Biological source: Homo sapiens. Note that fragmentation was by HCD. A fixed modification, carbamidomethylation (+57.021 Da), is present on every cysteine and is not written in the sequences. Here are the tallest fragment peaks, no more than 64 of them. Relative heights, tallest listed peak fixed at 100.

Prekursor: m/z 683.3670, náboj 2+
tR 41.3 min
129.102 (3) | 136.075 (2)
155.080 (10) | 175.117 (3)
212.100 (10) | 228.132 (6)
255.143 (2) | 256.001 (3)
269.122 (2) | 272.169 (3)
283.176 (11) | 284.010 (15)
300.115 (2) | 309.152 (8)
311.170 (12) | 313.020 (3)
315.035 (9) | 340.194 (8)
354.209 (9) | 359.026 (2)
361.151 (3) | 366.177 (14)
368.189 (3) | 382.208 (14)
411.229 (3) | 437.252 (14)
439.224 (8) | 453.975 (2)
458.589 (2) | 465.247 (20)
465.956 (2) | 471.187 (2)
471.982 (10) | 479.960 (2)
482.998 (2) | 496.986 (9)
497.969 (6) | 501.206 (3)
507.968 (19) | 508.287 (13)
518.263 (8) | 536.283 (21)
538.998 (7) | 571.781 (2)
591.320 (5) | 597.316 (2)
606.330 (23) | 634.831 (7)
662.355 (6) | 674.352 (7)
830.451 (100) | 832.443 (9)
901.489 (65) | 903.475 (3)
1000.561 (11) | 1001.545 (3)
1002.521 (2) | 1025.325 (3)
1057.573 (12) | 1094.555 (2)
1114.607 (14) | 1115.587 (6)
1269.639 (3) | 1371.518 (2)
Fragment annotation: 175.117 is y1, 272.169 is y2, 591.320 is y5, 662.355 is y6, 830.451 is y8, 901.489 is y9, 1000.561 is y10, 1057.573 is y11, 1114.607 is y12, 606.330 is y13 2+, 634.831 is y14 2+, 155.080 is b2, 309.152 is b4, 366.177 is b5, 465.247 is b6, 536.283 is b7, 832.443 is b11, 1094.555 is b13, 255.143 is y2-NH3, 354.209 is y3-NH3, 518.263 is b7-H2O, 437.252 is a6, 508.287 is a7, 674.352 is parent-H2O 2+, 212.100 is GPG internal, 228.132 is GVA internal, 269.122 is GPGG internal, 311.170 is PGGV internal, 382.208 is PGGVA internal, 136.075 is imm Y
Suggested sequence: PGPGGVAPAAGYVPR 0.99
Modifications: none
Formula: C62H96N18O17
Mass error: -0.5 ppm
Intensity explained: 72%
Protein match: Complement C1q-like protein 4 (C1QL4, Q86Z23)
Position in protein: 95-109
Organism: Homo sapiens
Precursor neutral mass: 1364.719 Da
Residues the ladder does not order: P8-A9, Y12-V13